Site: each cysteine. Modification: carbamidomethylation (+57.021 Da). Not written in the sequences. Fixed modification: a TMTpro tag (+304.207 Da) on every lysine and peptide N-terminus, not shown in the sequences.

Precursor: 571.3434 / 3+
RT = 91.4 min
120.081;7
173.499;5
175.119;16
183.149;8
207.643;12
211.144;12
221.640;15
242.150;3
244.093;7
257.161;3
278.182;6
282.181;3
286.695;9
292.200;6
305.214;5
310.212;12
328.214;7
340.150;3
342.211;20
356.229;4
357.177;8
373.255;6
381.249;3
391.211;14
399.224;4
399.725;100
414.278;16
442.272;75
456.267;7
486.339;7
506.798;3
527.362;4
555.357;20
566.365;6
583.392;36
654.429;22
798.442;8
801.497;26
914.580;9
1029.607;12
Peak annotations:
175.119	y1+
373.255	y3+
486.339	y4+
583.392	y5+
292.200	y5++
654.429	y6+
801.497	y7+
914.580	y8+
1029.607	y9+
442.272	b1+
221.640	b1++
555.357	b2+
278.182	b2++
342.211	b3++
798.442	b4+
399.725	b4++
456.267	b5++
257.161	y2-NH3+
356.229	y3-NH3+
566.365	y5-NH3+
506.798	y9-NH3++
391.211	b4-NH3++
414.278	a1+
527.362	a2+
183.149	internal PL-CO
211.144	internal PL
242.150	internal LQ
244.093	internal QD
282.181	internal APL
310.212	internal PLV
357.177	internal LQD
381.249	internal APLV
120.081	Imm-F
305.214	whole tag
Best hit: HLQDLFAPLVVR [99%]
Modified residues: only the fixed ones; Formula: C74[13C]7H131N19[15N]2O19; Calculated monoisotopic mass: 1711.0106 Da; Mass error: -1.3 ppm; Matched intensity: 93%; Bonds covered: 10 of 11; Protein: Calcium-dependent secretion activator 1 (Cadps, Q62717); Location: 957-968; Order not shown by the fragments: none

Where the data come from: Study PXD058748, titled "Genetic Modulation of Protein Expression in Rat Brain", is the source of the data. The sample comes from Rattus norvegicus. Sample conditions: material: whole brain. Proteins were subjected to digestion with trypsin. MS/MS on Orbitrap Fusion, fragmentation by HCD.